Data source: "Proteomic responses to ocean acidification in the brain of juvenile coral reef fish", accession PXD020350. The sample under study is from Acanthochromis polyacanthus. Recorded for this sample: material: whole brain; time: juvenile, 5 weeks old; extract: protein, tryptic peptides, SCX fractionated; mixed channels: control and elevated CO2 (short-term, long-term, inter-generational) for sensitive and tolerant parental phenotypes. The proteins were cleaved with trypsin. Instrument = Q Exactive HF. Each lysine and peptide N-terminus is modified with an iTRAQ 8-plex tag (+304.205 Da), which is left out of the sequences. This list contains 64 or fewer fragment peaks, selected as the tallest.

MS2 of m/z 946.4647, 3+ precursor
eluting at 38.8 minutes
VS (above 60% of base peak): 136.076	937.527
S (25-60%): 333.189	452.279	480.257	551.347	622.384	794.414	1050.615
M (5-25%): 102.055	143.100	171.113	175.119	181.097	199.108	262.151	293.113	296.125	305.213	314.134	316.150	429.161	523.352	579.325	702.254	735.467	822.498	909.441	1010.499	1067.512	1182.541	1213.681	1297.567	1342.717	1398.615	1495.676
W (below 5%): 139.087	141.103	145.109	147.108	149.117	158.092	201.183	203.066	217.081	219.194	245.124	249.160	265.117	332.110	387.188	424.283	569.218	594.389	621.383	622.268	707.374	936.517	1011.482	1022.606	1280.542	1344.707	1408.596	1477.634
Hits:
#1 FVAISDLYEPTDDGTDSQVFASR, probability 99%
Chemical formula: C118[13C]7H189N30[15N]O44
Neutral mass: 2836.372 Da
Assigned peaks:
m/z 175.119: y1+
m/z 262.151: y2+
m/z 333.189: y3+
m/z 480.257: y4+
m/z 579.325: y5+
m/z 707.374: y6+
m/z 794.414: y7+
m/z 909.441: y8+
m/z 1010.499: y9+
m/z 1067.512: y10+
m/z 1182.541: y11+
m/z 1297.567: y12+
m/z 1398.615: y13+
m/z 1495.676: y14+
m/z 452.279: b1+
m/z 551.347: b2+
m/z 622.384: b3+
m/z 735.467: b4+
m/z 822.498: b5+
m/z 937.527: b6+
m/z 1050.615: b7+
m/z 1213.681: b8+
m/z 1342.717: b9+
m/z 158.092: y1-NH3+
m/z 245.124: y2-NH3+
m/z 1280.542: y12-NH3+
m/z 424.283: a1+
m/z 523.352: a2+
m/z 594.389: a3+
m/z 171.113: internal VA
m/z 181.097: internal PT-H2O
m/z 199.108: internal PT
m/z 203.066: internal SD
m/z 217.081: internal TD
m/z 265.117: internal YE-CO
m/z 293.113: internal YE
m/z 296.125: internal PTD-H2O
m/z 314.134: internal PTD
m/z 316.150: internal ISD
m/z 332.110: internal TDD
m/z 387.188: internal AISD
m/z 429.161: internal PTDD
m/z 102.055: imm E
m/z 136.076: imm Y
m/z 305.213: tag ion